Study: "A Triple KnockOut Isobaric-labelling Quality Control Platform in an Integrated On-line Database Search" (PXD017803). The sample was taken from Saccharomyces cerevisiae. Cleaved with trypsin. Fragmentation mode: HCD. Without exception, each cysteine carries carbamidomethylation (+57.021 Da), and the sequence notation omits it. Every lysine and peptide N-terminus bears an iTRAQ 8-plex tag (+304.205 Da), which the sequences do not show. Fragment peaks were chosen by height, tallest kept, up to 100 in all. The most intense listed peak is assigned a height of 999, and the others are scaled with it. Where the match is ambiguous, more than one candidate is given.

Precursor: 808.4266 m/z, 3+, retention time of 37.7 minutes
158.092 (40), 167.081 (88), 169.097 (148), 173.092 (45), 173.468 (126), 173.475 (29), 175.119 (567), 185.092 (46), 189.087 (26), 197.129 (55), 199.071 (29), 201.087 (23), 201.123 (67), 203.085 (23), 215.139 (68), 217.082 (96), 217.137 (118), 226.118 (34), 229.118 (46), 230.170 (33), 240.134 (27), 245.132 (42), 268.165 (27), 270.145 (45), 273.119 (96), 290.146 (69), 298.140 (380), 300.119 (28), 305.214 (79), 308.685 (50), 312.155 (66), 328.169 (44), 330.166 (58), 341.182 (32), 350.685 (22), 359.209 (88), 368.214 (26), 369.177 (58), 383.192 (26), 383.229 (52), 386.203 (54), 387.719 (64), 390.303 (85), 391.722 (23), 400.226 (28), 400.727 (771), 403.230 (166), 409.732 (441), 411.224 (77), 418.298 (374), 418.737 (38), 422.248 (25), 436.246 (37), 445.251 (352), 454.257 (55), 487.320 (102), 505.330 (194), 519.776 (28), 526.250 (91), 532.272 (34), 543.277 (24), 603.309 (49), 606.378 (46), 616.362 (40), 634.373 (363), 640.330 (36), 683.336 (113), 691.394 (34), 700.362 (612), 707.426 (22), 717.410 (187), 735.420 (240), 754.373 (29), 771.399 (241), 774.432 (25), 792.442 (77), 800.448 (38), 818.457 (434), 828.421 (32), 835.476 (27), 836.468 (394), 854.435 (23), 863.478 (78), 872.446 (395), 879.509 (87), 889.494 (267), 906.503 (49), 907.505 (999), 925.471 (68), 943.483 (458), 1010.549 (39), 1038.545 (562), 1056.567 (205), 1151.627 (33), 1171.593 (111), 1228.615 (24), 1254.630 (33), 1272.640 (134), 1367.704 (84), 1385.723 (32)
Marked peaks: 175.119 y1 +R, 290.146 y2 +D, 403.230 y3 +I, 532.272 y4 +E, 603.309 y5 +A, 700.362 y6 +P, 350.685 y6^2+, 771.399 y7 +A, 386.203 y7^2+, 872.446 y8 +T, 943.483 y9 +A, 1056.567 y10 +I, 1171.593 y11 +D, 1272.640 y12 +T, 1385.723 y13 +I, 418.298 b1 +I, 505.330 b2 +S, 634.373 b3 +E, 735.420 b4 +T, 836.468 b5 +T, 907.505 b6 +A, 1038.545 b7 +M, 1151.627 b8 +I, 1367.704 b10 +TD, 158.092 y1-NH3, 273.119 y2-NH3, 683.336 y6-NH3, 754.373 y7-NH3, 854.435 y8-H2O, 925.471 y9-H2O, 1254.630 y12-H2O, 487.320 b2-H2O, 616.362 b3-H2O, 717.410 b4-H2O, 818.457 b5-H2O, 889.494 b6-H2O, 390.303 a1, 606.378 a3, 707.426 a4, 879.509 a6, 1010.549 a7, 169.097 internal AP, 173.092 internal TA, 189.087 internal SE-CO, 197.129 internal IT-H2O, 199.071 internal SE-H2O, 201.087 internal AE, 201.123 internal DI-CO, 203.085 internal AM, 215.139 internal IT, 217.082 internal SE, 217.137 internal MI-CO, 229.118 internal DI, 240.134 internal APA, 245.132 internal MI, 270.145 internal TAP, 298.140 internal PAE, 312.155 internal ITD-H2O, 330.166 internal ITD, 341.182 internal ATAP, 369.177 internal APAE, 411.224 internal PAEI, 526.250 internal PAEID, 305.214 tag ion
Call: ISETTAMITDIATAPAEIDR (prob. 0.99)
Calculated mass: 2422.2568 Da; Intensity explained: 77%; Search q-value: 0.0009; Protein: Pyruvate decarboxylase isozyme 1 (PDC1, P06169); Residues: 132-151; Organism: Saccharomyces cerevisiae; Observed mass: 2422.258 Da; Termini: one end was not made by the enzyme